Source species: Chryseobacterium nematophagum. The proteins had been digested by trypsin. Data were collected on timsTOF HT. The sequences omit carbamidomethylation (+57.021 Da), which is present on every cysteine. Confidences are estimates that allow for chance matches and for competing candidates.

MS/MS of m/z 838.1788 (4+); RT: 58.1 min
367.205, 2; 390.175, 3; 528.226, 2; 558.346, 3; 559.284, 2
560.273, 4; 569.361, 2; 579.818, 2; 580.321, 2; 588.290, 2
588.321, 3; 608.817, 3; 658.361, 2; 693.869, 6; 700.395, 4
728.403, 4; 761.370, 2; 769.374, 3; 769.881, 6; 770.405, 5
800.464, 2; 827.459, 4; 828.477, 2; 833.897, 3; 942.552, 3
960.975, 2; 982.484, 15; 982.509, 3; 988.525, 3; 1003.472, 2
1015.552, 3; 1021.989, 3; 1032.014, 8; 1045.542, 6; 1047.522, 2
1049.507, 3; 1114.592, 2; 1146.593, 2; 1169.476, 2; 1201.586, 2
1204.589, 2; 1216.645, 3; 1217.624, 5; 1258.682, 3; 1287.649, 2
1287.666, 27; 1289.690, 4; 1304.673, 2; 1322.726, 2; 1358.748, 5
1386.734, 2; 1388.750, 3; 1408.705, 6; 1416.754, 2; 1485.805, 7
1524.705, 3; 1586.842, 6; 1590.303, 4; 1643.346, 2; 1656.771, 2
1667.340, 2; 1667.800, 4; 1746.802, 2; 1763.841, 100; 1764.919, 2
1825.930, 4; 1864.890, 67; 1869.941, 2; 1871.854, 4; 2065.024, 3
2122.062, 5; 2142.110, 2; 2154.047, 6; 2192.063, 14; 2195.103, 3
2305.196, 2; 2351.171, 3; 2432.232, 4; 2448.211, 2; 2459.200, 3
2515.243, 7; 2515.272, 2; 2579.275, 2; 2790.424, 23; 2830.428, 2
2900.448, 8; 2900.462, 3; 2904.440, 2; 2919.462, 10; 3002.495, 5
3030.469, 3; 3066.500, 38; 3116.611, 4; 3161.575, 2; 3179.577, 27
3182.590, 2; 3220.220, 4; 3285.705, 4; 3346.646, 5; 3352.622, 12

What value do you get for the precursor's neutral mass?
(m/z − 1.00728) × 4 = 3348.686 Da.

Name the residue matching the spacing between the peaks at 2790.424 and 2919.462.
The spacing of 129.038 matches glutamate (E), whose residue mass is 129.043.

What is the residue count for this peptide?
29 amino acid residues.

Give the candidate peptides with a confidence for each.
AVIM[Oxidation]EPIM[Oxidation]KLEVVTPEEYMGDIVGDLNRR (confidence 99%)

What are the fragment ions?
- y4, 558.346
- b5, 560.273
- b10²⁺, 579.818
- b10²⁺+i, 580.321
- b12²⁺, 693.869
- int(PIM[Oxidation]KLE), 728.403
- y13²⁺, 769.374
- y13²⁺+i, 769.881
- b7, 770.405
- y14²⁺, 833.897
- y8, 942.552
- y17²⁺, 982.484
- y18²⁺, 1032.014
- b9, 1045.542
- y10, 1114.592
- b21²⁺, 1204.589
- b11, 1287.666
- a12, 1358.748
- b12, 1386.734
- y12, 1408.705
- b13, 1485.805
- b14, 1586.842
- y27²⁺, 1590.303
- y15-NH3, 1746.802
- y15, 1763.841
- y16, 1864.890
- y19, 2192.063
- y24, 2790.424
- y25, 2919.462
- y26-CH4SO, 3002.495
- y26, 3066.500
- y27-H2O, 3161.575
- y27, 3179.577

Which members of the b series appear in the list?
b5, b7, b9, b10, b11, b12, b13, b14 and b21.